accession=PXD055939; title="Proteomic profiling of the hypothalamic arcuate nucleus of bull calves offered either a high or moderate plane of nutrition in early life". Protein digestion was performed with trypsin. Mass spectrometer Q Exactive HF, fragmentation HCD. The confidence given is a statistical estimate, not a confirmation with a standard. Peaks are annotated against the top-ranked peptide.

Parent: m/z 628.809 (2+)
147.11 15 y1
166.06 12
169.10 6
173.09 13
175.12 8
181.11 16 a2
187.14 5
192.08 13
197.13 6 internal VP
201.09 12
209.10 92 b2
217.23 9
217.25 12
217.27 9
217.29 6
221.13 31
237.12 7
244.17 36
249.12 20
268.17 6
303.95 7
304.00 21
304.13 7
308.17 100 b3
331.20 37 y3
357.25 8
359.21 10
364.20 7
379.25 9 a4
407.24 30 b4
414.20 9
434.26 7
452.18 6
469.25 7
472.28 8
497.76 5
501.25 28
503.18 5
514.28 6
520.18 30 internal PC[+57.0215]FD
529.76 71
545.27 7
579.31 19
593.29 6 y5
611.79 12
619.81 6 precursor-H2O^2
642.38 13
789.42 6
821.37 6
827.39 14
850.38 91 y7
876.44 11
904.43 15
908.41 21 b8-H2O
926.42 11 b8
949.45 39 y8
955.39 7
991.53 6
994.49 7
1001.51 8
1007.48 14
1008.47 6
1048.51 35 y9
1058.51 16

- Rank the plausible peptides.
    AHVVPC[+57.0215]FDPSK, 99%
Likely interfering peptide: AEGPDM[+15.9949]AVDLPK, charge 2, m/z 629.80; its peaks: b2 201.09, y2 244.17, y3 357.25, y4 472.28, y6 642.38, y7 789.42, y10 1058.51